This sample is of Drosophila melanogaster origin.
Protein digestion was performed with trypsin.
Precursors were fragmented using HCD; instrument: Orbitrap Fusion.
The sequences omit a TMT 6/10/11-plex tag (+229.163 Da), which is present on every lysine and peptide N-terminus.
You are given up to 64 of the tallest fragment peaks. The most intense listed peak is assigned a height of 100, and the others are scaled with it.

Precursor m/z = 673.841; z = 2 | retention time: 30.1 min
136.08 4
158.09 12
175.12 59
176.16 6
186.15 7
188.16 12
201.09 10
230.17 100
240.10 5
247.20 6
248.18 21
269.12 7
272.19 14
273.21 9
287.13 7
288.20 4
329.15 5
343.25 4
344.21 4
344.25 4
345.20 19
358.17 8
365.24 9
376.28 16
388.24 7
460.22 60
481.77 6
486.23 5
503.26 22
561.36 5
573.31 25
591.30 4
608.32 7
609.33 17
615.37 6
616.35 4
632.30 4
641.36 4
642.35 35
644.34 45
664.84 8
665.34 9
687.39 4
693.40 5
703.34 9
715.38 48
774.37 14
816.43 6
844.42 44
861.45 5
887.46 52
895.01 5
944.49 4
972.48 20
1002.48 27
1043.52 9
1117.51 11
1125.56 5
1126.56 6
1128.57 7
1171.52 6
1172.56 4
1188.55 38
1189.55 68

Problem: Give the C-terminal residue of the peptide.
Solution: The residue is arginine (R).

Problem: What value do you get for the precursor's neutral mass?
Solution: Result 1345.667 Da; calc: (m/z − 1.00728) × 2.

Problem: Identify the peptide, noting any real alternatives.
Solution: DDLAAEQAER 0.99

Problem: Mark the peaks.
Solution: y1-NH3 = 158.09; y1 = 175.12; internal AE = 201.09; tag ion = 230.17; y2-NH3 = 287.13; internal AEQ = 329.15; b1 = 345.20; y3-NH3 = 358.17; b2 = 460.22; y4-NH3 = 486.23; y4 = 503.26; b3 = 573.31; a4 = 616.35; y5 = 632.30; b4 = 644.34; prec-H2O 2+ = 664.84; prec-H2O 2+ isotope = 665.34; a5 = 687.39; y6 = 703.34; b5 = 715.38; y7 = 774.37; a6 = 816.43; b6 = 844.42; y8 = 887.46; a7 = 944.49; b7 = 972.48; y9 = 1002.48; b8 = 1043.52; b9 = 1172.56

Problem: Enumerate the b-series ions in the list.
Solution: b1, b2, b3, b4, b5, b6, b7, b8 and b9.

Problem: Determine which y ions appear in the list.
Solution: y1, y4, y5, y6, y7, y8 and y9.

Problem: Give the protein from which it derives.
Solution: FACT complex subunit spt16 (dre4, Q8IRG6), residues 767 to 776.